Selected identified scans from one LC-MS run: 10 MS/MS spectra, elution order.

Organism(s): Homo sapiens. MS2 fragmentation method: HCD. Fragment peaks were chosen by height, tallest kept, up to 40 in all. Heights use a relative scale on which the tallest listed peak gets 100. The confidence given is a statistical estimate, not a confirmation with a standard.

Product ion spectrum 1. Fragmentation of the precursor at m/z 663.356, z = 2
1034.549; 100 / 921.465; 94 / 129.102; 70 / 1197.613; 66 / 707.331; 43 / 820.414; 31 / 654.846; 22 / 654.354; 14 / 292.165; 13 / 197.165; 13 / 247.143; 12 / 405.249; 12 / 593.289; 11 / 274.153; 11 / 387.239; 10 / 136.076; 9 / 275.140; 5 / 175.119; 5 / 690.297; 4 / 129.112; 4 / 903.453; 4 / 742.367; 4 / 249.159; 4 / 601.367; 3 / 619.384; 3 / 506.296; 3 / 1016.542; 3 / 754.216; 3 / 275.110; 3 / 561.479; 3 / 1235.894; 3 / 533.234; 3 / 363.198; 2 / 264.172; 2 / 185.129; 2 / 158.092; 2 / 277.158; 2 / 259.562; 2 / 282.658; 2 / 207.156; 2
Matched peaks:
ion	m/z
y1	175.119
y3	363.198
y5	593.289
y6	707.331
y7	820.414
y8	921.465
y9	1034.549
y10	1197.613
b2	292.165
b3	405.249
b4	506.296
b5	619.384
y1-NH3	158.092
y6-NH3	690.297
y8-H2O	903.453
y9-H2O	1016.542
b2-H2O	274.153
b2-NH3	275.140
b3-H2O	387.239
b5-H2O	601.367
a2	264.172
precursor-H2O++	654.354
precursor-NH3++	654.846
R immonium	129.112
Y immonium	136.076
Leading candidate: KYLTLNTESTR
How sure: 99%
Could also be: none close

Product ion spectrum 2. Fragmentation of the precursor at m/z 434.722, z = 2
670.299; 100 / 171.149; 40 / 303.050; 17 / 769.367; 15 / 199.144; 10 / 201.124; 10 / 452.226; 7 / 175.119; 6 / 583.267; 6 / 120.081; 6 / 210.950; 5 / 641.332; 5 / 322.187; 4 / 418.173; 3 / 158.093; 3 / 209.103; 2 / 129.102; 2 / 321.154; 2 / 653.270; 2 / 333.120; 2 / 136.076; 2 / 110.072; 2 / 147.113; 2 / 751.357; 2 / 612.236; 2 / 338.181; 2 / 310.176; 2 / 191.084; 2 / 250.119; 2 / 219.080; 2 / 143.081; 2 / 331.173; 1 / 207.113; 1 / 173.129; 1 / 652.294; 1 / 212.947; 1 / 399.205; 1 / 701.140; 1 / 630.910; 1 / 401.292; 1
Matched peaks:
ion	m/z
y1	175.119
y2	338.181
y3	452.226
y4	583.267
y5	670.299
y6	769.367
b2	199.144
y1-NH3	158.093
y2-NH3	321.154
y5-H2O	652.294
y5-NH3	653.270
y6-H2O	751.357
b4-H2O	399.205
a2	171.149
int(SM-CO)	191.084
int(SM)	219.080
int(SMN)	333.120
Y immonium	136.076
Leading candidate: VVSMNYR
How sure: 99%
Could also be: none close

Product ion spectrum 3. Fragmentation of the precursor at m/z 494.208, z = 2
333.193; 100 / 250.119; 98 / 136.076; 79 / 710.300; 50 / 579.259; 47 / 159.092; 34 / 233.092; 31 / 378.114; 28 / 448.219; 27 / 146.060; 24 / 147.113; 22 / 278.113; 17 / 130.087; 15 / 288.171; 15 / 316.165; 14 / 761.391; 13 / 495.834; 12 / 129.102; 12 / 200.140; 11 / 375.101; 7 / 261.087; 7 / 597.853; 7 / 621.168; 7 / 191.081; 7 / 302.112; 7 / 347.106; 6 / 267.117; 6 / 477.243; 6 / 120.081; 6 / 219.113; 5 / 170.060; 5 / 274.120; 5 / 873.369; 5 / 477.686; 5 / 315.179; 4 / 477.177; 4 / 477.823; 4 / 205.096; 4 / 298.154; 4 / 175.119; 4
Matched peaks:
ion	m/z
y1	147.113
y2	333.193
y3	448.219
y4	579.259
y5	710.300
y6	873.369
b2	278.113
y1-H2O	129.102
y1-NH3	130.087
y2-H2O	315.179
y2-NH3	316.165
b2-NH3	261.087
a2	250.119
int(DW-CO)	274.120
int(DW)	302.112
int(MMD)	378.114
Y immonium	136.076
W immonium	159.092
Leading candidate: NYMMDWK
How sure: 99%
Could also be: none close

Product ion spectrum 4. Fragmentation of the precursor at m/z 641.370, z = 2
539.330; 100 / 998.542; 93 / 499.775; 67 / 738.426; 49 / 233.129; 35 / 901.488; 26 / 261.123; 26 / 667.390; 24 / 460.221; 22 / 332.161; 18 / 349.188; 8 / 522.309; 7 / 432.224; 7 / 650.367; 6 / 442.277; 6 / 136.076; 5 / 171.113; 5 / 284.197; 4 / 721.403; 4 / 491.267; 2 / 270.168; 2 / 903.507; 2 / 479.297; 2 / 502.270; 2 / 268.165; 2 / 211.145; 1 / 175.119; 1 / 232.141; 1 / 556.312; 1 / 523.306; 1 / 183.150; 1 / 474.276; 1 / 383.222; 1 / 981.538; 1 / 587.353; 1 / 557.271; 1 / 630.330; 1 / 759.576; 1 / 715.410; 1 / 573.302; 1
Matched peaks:
ion	m/z
y1	175.119
y2	232.141
y4	442.277
y5	539.330
y6	667.390
y7	738.426
y8	901.488
y9	998.542
y9++	499.775
y10++	556.312
b2	171.113
b3	284.197
y5-NH3	522.309
y6-NH3	650.367
y7-NH3	721.403
y9-NH3++	491.267
int(IP-CO)	183.150
int(IP)	211.145
int(PY-CO)	233.129
int(PY)	261.123
int(GIP)	268.165
int(PYA)	332.161
int(PYAQ)	460.221
int(PYAQP)	557.271
Y immonium	136.076
Leading candidate: LGIPYAQPPLGR
How sure: 99%
Could also be: none close

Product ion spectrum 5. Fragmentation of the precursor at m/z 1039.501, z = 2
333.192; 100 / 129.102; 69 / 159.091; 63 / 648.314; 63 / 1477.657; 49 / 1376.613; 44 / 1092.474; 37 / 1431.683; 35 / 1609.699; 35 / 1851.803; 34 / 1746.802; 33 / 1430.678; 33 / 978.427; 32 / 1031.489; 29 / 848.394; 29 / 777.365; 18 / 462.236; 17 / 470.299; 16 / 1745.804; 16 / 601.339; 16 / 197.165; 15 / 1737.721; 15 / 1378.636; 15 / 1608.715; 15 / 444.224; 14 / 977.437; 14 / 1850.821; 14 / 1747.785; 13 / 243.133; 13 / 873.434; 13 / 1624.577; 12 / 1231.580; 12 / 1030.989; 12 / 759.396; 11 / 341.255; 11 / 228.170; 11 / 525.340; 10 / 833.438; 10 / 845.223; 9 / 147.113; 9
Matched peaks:
ion	m/z
y1	147.113
y2	333.192
y3	462.236
y4	648.314
y5	777.365
y6	848.394
y7	977.437
y8	1092.474
y11	1376.613
y12	1477.657
y13	1608.715
y14	1737.721
y15	1850.821
b2	228.170
b3	341.255
b4	470.299
b5	601.339
b7	759.396
b13	1430.678
b15	1745.804
y1-H2O	129.102
y3-H2O	444.224
precursor-NH3++	1030.989
int(LE)	243.133
W immonium	159.091
b13 M+1	1431.683
b15 M+1	1746.802
Leading candidate: KVLEMTGNIDEAEWEWK
How sure: 99%
Could also be: none close

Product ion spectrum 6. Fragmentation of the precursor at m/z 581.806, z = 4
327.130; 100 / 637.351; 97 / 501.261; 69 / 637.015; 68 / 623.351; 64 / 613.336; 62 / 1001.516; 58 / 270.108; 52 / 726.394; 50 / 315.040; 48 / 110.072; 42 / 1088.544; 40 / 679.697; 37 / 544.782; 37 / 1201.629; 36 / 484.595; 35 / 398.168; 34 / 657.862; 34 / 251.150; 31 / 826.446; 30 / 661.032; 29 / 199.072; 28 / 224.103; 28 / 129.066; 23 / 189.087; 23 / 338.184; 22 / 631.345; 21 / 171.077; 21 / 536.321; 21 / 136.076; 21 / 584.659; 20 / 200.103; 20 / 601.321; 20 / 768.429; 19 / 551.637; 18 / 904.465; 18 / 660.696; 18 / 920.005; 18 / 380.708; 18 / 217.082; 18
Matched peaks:
ion	m/z
y4	536.321
y5	623.351
y6++	380.708
y8	904.465
y9	1001.516
y9++	501.261
y10	1088.544
y10++	544.782
y11	1201.629
y11++	601.321
y12++	657.862
y13++	726.394
y13+++	484.595
y15++	826.446
y17+++	613.336
y18+++	637.015
y19+++	660.696
y20+++	679.697
b2	217.082
b2-H2O	199.072
b3-H2O	270.108
b4-H2O	327.130
b5-H2O	398.168
a2	189.087
int(AG)	129.066
int(AGA)	200.103
int(LH)	251.150
int(SLH)	338.184
H immonium	110.072
y18+++ M+1	637.351
y19+++ M+1	661.032
Leading candidate: ESAGAASVSLHLLSPGSHSLFTR
How sure: 99%
Could also be: none close

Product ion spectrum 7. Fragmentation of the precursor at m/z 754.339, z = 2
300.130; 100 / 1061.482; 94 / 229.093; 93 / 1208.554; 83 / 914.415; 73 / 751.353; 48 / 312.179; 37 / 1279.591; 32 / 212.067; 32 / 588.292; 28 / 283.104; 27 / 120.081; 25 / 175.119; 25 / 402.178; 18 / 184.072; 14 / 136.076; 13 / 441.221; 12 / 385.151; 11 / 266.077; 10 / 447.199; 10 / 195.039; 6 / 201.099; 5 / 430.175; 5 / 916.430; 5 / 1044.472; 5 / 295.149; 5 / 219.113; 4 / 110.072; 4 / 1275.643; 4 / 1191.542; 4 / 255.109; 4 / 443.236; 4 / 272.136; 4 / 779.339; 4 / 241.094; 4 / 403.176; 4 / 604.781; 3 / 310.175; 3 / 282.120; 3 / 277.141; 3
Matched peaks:
ion	m/z
y1	175.119
y2	312.179
y3	441.221
y4	588.292
y5	751.353
y6	914.415
y7	1061.482
y8	1208.554
y8++	604.781
y9	1279.591
b2	229.093
b3	300.130
b4	447.199
y2-NH3	295.149
b2-NH3	212.067
b3-H2O	282.120
b3-NH3	283.104
b4-NH3	430.175
a2	201.099
a3	272.136
int(AF)	219.113
H immonium	110.072
F immonium	120.081
Y immonium	136.076
Leading candidate: NNAFFYYFEHR
How sure: 99%
Could also be: none close

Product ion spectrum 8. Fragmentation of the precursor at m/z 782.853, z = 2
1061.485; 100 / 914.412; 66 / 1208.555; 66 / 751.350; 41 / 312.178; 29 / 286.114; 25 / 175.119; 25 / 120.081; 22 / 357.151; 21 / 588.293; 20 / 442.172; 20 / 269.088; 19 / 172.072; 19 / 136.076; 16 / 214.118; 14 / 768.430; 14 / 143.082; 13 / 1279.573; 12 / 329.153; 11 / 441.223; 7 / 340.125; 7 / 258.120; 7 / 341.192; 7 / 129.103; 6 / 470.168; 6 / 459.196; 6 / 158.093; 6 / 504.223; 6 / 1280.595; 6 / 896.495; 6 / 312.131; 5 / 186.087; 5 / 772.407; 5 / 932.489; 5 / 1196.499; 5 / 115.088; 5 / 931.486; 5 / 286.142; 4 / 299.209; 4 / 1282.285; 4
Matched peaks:
ion	m/z
y1	175.119
y2	312.178
y3	441.223
y4	588.293
y5	751.350
y6	914.412
y7	1061.485
y8	1208.555
y9	1279.573
b2	172.072
b3	286.114
b4	357.151
b5	504.223
y1-NH3	158.093
b3-NH3	269.088
b4-NH3	340.125
a3	258.120
int(NA)	186.087
F immonium	120.081
Y immonium	136.076
Leading candidate: GNNAFFYYFEHR
How sure: 99%
Could also be: none close

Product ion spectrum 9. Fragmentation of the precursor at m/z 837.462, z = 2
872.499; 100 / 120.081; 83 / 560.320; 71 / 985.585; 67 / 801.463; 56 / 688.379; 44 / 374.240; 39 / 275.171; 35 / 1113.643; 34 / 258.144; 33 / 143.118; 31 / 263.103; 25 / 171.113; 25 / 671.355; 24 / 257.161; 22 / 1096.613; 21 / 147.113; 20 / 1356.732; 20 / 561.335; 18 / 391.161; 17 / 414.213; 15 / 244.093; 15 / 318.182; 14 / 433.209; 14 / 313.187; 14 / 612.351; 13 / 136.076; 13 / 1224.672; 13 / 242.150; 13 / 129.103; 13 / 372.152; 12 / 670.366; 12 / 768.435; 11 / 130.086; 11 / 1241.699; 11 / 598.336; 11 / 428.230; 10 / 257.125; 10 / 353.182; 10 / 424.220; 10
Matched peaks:
ion	m/z
y1	147.113
y2	275.171
y3	374.240
y4	560.320
y5	688.379
y6	801.463
y7	872.499
y8	985.585
y9	1113.643
y10	1241.699
y11	1356.732
b2	171.113
b3	318.182
b4	433.209
y1-H2O	129.103
y1-NH3	130.086
y2-H2O	257.161
y2-NH3	258.144
y5-NH3	671.355
y9-NH3	1096.613
y10-NH3	1224.672
a2	143.118
int(QL)	242.150
int(DQ)	244.093
int(QQ)	257.125
int(FD)	263.103
int(QLA)	313.187
int(DQQ)	372.152
int(FDQ)	391.161
int(QWV)	414.213
int(LQW)	428.230
F immonium	120.081
Leading candidate: GLFDQQLALQWVQK
How sure: 90%
Could also be: none close

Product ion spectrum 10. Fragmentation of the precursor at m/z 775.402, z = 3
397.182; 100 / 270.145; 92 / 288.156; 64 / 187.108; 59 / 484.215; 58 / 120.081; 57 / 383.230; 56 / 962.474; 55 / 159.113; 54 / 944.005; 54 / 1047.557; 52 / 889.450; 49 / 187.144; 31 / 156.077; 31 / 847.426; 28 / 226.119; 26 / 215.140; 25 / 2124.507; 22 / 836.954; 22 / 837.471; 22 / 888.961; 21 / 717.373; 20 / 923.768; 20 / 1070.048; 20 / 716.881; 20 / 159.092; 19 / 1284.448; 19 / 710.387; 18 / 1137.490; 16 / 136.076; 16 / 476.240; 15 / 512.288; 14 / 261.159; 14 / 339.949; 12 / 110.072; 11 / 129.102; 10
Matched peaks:
ion	m/z
y1	156.077
y4	397.182
y5	484.215
y7	710.387
y10	1047.557
y15++	716.881
y19++	888.961
y20++	962.474
b2	187.108
b3	288.156
b3-H2O	270.145
b4-H2O	383.230
a2	159.113
int(TL-CO)	187.144
int(TL)	215.140
int(LF)	261.159
H immonium	110.072
F immonium	120.081
Leading candidate: SVTLFGESAGAASVSLHLLSPGSH
How sure: 90%
Could also be: none close